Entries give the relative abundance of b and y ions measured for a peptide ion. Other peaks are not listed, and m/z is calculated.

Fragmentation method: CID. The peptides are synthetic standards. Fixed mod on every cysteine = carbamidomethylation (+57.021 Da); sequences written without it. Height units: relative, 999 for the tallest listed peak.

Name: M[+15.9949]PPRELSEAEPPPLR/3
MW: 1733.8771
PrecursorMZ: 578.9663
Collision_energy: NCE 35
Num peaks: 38
175.119 34 y1
193.132 6 y3^2
241.658 50 y4^2
245.095 81 b2
288.203 20 y2
290.184 751 y5^2
314.150 1 b5^2
342.148 8 b3
354.706 16 y6^2
370.692 22 b6^2
385.256 162 y3
390.224 19 y7^2
414.208 43 b7^2
454.745 16 y8^2
478.729 239 b8^2
482.309 304 y4
498.249 46 b4
498.261 46 y9^2
514.247 999 b9^2
554.803 32 y10^2
578.769 3 b10^2
579.361 7 y5
619.325 26 y11^2
627.292 158 b5
627.295 158 b11^2
697.375 16 y12^2
708.404 147 y6
724.348 41 b13^2
740.376 81 b6
745.902 58 y13^2
779.441 61 y7
794.428 59 y14^2
827.408 72 b7
908.484 5 y8
956.451 104 b8
995.516 4 y9
1027.488 96 b9
1156.530 259 b10

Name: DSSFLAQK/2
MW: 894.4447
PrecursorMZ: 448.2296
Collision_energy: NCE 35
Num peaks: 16
147.113 87 y1
203.066 319 b2
275.171 121 y2
290.098 54 b3
303.684 11 y5^2
346.208 352 y3
347.200 117 y6^2
390.716 121 y7^2
437.167 73 b4
459.293 282 y4
550.251 236 b5
606.361 450 y5
621.288 98 b6
693.393 999 y6
749.346 179 b7
780.425 3 y7

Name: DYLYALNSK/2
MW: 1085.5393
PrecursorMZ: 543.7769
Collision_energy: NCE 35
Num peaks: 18
231.140 1 y4^2
234.145 27 y2
279.098 487 b2
348.188 171 y3
348.190 171 y6^2
392.182 458 b3
404.732 67 y7^2
461.272 164 y4
486.263 16 y8^2
532.309 375 y5
555.245 138 b4
626.282 132 b5
695.372 999 y6
739.366 150 b6
808.456 663 y7
853.409 32 b7
940.441 9 b8
971.520 1 y8

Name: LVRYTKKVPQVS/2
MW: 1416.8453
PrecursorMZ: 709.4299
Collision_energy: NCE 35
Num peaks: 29
205.118 1 y2
213.160 4 b2
329.200 4 y6^2
333.177 10 y3
369.261 23 b3
381.237 1 b6^2
393.248 4 y7^2
430.230 340 y4
445.285 2 b7^2
494.819 17 b8^2
525.303 6 y9^2
529.298 73 y5
532.324 10 b4
543.345 25 b9^2
603.354 22 y10^2
607.374 278 b10^2
633.372 15 b5
652.888 5 y11^2
656.909 999 b11^2
657.393 999 y6
761.467 102 b6
785.488 10 y7
886.536 5 y8
889.562 207 b7
988.630 877 b8
1049.599 16 y9
1085.683 8 b9
1205.700 6 y10
1213.742 1 b10

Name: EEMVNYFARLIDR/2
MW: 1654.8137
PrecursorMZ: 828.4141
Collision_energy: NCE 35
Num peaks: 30
259.092 36 b2
290.146 31 y2
372.230 87 y6^2
390.133 31 b3
403.230 24 y3
445.764 13 y7^2
489.201 10 b4
516.314 89 y4
527.296 44 y8^2
584.317 35 y9^2
603.244 11 b5
627.303 11 b10^2
633.851 46 y10^2
672.415 19 y5
699.372 999 y11^2
741.358 6 b12^2
743.452 24 y6
763.893 820 y12^2
766.308 47 b6
890.521 14 y7
913.376 10 b7
984.413 5 b8
1053.584 8 y8
1140.514 60 b9
1167.627 8 y9
1253.598 43 b10
1266.695 4 y10
1366.682 56 b11
1397.736 2 y11
1481.709 749 b12

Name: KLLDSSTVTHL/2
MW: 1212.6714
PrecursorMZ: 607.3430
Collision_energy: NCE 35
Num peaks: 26
242.186 84 b2
269.161 238 y2
279.168 4 b5^2
329.182 7 y6^2
355.270 111 b3
370.208 191 y3
373.208 12 b7^2
430.211 4 y8^2
469.277 135 y4
470.297 355 b4
473.266 20 b9^2
486.753 10 y9^2
541.796 999 b10^2
543.295 21 y10^2
557.329 43 b5
570.325 108 y5
644.361 27 b6
657.357 105 y6
744.389 457 y7
745.409 174 b7
844.477 222 b8
859.416 374 y8
945.525 457 b9
972.500 605 y9
1082.584 22 b10
1085.584 370 y10

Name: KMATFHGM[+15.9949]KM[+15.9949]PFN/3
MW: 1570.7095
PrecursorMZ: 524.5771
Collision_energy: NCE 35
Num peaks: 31
166.094 3 b3^2
216.617 9 b4^2
260.143 9 b2
280.129 10 y2
290.152 4 b5^2
326.660 6 y5^2
331.180 18 b3
377.182 59 y3
387.192 70 b7^2
400.177 38 y6^2
428.688 37 y7^2
524.757 2 b9^2
570.752 22 y9^2
579.296 49 b5
598.275 34 b10^2
621.276 48 y10^2
652.312 28 y5
656.794 318 y11^2
716.355 28 b6
720.335 325 b12^2
722.315 999 y12^2
773.376 80 b7
799.348 46 y6
856.369 51 y7
920.412 27 b8
993.428 6 y8
1048.507 3 b9
1140.496 1 y9
1195.542 1 b10
1241.544 1 y10
1312.581 1 y11

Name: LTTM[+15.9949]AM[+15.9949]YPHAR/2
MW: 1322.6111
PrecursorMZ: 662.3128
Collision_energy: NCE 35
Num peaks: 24
215.139 14 b2
246.156 97 y2
316.187 14 b3
383.215 99 y3
395.687 4 y6^2
431.205 8 y7^2
463.222 63 b4
480.268 999 y4
504.723 152 y8^2
534.259 150 b5
539.738 31 b9^2
555.247 872 y9^2
575.257 55 b10^2
605.771 178 y10^2
643.331 609 y5
681.295 83 b6
790.366 222 y6
844.358 237 b7
861.404 285 y7
941.411 92 b8
1008.439 97 y8
1078.470 58 b9
1109.487 142 y9
1149.507 164 b10

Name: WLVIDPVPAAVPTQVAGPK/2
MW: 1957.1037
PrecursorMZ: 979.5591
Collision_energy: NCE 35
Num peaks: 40
300.171 49 b2
301.187 9 y3
372.224 9 y4
399.239 87 b3
471.293 7 y5
484.282 22 y10^2
512.323 32 b4
568.327 83 y12^2
599.351 15 y6
617.861 6 y13^2
627.350 145 b5
666.388 48 y14^2
700.399 6 y7
723.901 19 y15^2
724.403 36 b6
780.443 42 y16^2
797.452 295 y8
823.471 277 b7
829.977 55 y17^2
886.519 12 y18^2
896.520 96 y9
920.524 11 b8
967.557 52 y10
991.561 12 b9
1038.594 23 y11
1062.598 38 b10
1135.647 999 y12
1161.667 99 b11
1234.715 41 y13
1258.719 2 b12
1331.768 777 y14
1359.767 2 b13
1446.795 230 y15
1487.826 4 b14
1559.879 51 y16
1586.894 7 b15
1657.931 10 b16
1658.948 13 y17
1714.953 9 b17
1812.005 2 b18

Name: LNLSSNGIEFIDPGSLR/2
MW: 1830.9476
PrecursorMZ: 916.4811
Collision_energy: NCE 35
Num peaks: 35
288.203 5 y2
341.218 17 b3
375.235 9 y3
428.250 10 b4
432.257 10 y4
515.282 9 b5
517.269 1 y9^2
529.309 999 y5
629.325 24 b6
644.336 500 y6
659.344 4 y12^2
686.347 18 b7
702.859 9 y13^2
746.376 31 y14^2
757.420 113 y7
799.431 72 b8
802.918 106 y15^2
859.939 9 y16^2
904.489 200 y8
928.473 32 b9
1033.531 372 y9
1075.542 71 b10
1146.615 47 y10
1188.626 208 b11
1203.637 110 y11
1303.653 408 b12
1317.680 70 y12
1400.706 2 b13
1404.712 63 y13
1457.727 7 b14
1491.744 62 y14
1544.759 6 b15
1604.828 3 y15
1657.843 18 b16
1718.871 1 y16